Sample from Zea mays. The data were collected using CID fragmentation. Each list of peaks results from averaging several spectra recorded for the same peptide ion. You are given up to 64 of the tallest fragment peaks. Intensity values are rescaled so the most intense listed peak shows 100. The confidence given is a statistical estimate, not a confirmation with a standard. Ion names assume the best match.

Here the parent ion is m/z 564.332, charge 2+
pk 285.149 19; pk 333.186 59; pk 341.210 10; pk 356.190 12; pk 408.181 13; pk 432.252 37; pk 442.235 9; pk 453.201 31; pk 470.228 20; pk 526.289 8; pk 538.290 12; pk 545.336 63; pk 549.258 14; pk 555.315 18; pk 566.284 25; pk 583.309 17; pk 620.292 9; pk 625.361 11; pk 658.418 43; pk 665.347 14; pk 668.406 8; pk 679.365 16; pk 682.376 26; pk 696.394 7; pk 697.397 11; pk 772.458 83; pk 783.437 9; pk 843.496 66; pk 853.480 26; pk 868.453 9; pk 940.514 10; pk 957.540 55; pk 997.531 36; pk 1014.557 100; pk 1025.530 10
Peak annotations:
y2 +WK: 333.186
y3 +V: 432.252
y4 +L: 545.336
y5 +I: 658.418
y6 +N: 772.458
y7 +A: 843.496
y8 +N: 957.540
y9 +G: 1014.557
b3 +LGN: 285.149
b4 +A: 356.190
b5 +N: 470.228
b6 +I: 583.309
b7 +L: 696.394
y8-NH3: 940.514
y9-NH3: 997.531
b5-NH3: 453.201
b6-NH3: 566.284
b7-NH3: 679.365
a5: 442.235
a7: 668.406
prec-H2O++: 555.315
internal-NIL: 341.210
Putative peptide: LGNANILVWK
Assignment confidence: 0.99
Mods: none
Theoretical neutral mass: 1126.6499 Da
Explained intensity: 81%
Residues whose order the peaks leave open: W9-K10